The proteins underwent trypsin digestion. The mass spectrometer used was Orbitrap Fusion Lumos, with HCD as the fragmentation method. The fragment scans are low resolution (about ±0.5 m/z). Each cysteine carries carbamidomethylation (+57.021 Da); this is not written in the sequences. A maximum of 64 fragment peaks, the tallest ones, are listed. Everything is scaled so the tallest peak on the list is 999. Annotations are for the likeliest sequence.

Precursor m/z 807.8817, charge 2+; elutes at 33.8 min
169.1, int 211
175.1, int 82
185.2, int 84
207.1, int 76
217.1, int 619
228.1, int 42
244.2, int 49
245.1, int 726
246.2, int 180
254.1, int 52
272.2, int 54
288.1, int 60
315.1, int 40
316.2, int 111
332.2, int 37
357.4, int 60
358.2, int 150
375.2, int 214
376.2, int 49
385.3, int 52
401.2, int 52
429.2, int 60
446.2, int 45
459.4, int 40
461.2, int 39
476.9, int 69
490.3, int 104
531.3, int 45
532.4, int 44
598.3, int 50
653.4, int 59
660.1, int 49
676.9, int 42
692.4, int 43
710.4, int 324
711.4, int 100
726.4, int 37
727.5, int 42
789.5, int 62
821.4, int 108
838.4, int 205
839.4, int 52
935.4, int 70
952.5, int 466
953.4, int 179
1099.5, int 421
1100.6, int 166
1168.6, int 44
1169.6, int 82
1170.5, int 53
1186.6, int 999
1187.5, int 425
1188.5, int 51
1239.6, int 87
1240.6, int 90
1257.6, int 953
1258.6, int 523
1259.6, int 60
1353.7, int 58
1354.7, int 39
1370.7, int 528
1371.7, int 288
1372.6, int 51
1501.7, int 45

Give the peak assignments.
y(1) (175.1), y(2) (246.2), y(3) (375.2), y(4) (490.3), y(5) (653.4), y(6) (710.4), y(7) (838.4), y(8) (952.5), y(8) 2+ (476.9), y(9) (1099.5), y(10) (1186.6), y(11) (1257.6), y(12) (1370.7), y(13) (1501.7), b(2) (245.1), b(4) (429.2), b(11) (1240.6), y(6)-H2O (692.4), y(7)-NH3 (821.4), y(8)-NH3 (935.4), y(10)-H2O (1168.6), y(10)-NH3 (1169.6), y(11)-H2O (1239.6), y(12)-NH3 (1353.7), a(2) (217.1), b(3) or y(3)-NH3 (358.2), y(3) isotope (376.2), y(6) isotope (711.4), y(7) isotope (839.4), y(8) isotope (953.4), y(9) isotope (1100.6), y(10)-NH3 isotope (1170.5), y(10) isotope (1187.5), y(11) isotope (1258.6), y(12)-NH3 isotope (1354.7), y(12) isotope (1371.7)

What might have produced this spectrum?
{"IMIASFNQGYDEAR": "very high, 99%"}